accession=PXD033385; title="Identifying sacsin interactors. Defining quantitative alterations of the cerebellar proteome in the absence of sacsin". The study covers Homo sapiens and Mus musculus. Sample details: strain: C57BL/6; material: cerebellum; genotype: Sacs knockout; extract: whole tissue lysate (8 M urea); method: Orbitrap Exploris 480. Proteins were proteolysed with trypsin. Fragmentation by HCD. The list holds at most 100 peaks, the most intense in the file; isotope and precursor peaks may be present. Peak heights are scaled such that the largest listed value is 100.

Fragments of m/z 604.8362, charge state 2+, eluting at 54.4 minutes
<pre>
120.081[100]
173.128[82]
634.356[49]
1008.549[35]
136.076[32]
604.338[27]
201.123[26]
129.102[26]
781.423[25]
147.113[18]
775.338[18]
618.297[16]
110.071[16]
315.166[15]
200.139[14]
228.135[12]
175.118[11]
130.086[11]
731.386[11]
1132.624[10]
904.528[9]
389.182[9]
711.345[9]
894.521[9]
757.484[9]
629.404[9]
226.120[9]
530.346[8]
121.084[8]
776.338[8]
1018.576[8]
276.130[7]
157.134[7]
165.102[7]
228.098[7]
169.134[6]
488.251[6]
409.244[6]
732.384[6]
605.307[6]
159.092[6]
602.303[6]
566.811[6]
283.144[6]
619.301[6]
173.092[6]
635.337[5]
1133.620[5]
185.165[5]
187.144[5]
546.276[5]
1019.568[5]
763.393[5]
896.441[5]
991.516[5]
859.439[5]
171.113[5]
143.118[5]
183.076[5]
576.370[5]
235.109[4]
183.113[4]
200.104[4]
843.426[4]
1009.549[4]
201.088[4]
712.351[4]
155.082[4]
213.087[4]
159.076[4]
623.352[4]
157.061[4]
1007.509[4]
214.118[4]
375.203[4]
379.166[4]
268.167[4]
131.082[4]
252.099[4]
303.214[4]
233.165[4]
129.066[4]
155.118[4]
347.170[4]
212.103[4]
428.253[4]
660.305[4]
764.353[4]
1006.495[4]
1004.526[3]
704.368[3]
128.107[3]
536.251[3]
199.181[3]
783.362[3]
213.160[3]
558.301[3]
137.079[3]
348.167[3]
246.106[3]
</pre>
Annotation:
120.081  immonium F
121.084  immonium F isotope
129.102  y1-H2O+
130.086  y1-NH3+
136.076  immonium Y
137.079  immonium Y isotope
147.113  y1+
173.128  a2+
183.113  b2-H2O+
200.139  int. NL-CO
201.123  b2+
214.118  int. VN
226.120  int. PQ
228.135  int. NL
315.166  b3+
375.203  int. NLF
389.182  int. PQY
409.244  y3+
428.253  b4+
488.251  int. PQYV
536.251  int. FPQY
634.356  y5+
781.423  y6+
991.516  y8-NH3+
1008.549  y8+
1009.549  y8+ isotope
Proposed sequence: TVNLFPQYVK - very strong, 99%
Monoisotopic mass: 1207.6601 Da
From protein: Secernin-3 (Scrn3, Q3TMH2)
Measured neutral mass: 1207.658 Da